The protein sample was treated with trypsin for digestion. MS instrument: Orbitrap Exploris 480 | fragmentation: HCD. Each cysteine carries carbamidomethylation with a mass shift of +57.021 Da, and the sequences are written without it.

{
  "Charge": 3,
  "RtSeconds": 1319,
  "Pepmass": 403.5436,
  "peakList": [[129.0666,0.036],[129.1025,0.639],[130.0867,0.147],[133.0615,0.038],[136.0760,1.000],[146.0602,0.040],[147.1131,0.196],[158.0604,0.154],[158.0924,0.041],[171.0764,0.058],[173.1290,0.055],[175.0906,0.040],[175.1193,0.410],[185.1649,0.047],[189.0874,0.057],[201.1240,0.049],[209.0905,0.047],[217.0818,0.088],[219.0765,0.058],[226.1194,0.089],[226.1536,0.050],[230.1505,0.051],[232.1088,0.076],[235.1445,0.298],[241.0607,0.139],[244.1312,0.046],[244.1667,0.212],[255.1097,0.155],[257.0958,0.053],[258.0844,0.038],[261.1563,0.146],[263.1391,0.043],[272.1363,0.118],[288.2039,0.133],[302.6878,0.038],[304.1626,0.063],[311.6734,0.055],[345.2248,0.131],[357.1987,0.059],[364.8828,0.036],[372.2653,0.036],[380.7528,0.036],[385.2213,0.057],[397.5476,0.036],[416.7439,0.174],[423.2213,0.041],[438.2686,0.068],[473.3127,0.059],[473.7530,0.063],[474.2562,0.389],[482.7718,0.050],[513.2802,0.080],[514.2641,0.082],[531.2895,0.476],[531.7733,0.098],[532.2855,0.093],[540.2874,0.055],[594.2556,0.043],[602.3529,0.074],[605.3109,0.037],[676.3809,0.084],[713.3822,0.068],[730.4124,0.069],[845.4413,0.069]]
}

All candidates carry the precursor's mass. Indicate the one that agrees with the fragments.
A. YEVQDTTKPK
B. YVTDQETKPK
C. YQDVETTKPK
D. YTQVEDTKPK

The answer is YVTDQETKPK, option B.

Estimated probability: 99%
Peaks accounted for:
- y1-H2O, 129.10
- y1-NH3, 130.09
- immonium Y, 136.08
- y1, 147.11
- a2, 235.14
- y2, 244.17
- b2, 263.14
- y6-NH3++, 357.20
- y3, 372.27
- prec-H2O+++, 397.55
- y7++, 423.22
- y4, 473.31
- y8++, 473.75
- y5, 602.35
- y6-NH3, 713.38
- y6, 730.41
- y7, 845.44